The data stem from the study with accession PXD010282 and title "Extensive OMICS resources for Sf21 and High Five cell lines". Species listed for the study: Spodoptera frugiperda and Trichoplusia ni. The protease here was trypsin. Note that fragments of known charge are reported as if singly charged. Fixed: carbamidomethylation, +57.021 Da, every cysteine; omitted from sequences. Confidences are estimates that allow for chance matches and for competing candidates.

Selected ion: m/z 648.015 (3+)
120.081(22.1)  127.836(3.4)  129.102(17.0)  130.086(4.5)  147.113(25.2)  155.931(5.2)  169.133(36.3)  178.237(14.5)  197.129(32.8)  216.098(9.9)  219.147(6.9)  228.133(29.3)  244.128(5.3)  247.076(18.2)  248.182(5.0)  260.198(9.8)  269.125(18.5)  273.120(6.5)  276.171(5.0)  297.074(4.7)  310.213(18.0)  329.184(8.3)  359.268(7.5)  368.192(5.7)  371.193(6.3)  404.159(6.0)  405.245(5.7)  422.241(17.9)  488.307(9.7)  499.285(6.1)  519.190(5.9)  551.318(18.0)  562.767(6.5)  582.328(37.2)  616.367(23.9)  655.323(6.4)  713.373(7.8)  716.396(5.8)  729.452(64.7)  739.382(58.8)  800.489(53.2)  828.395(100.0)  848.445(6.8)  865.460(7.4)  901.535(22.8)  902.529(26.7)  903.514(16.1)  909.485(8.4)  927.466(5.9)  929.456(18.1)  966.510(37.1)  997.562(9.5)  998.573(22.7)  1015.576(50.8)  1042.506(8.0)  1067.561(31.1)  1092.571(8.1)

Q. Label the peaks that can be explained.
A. y1-H2O (129.102), y1-NH3 (130.086), y1 (147.113), a2 (169.133), b2 (197.129), internal-NT (216.098), internal-MD (247.076), y2 (260.198), internal-SGGA (273.120), b3 (310.213), y3 (359.268), internal-LQE (371.193), y4 (488.307), y9-H2O^2 (499.285), b7 (582.328), y5 (616.367), b8 (713.373), y6 (729.452), y7 (800.489), b9 (828.395), y8 (901.535), b10 (927.466), y9-H2O (997.562), y9 (1015.576)

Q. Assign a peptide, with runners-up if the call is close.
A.
1. PVLSGGAMDVNTALQEVLK	almost certain, 99%

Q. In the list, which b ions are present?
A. b2, b3, b7, b8, b9 and b10.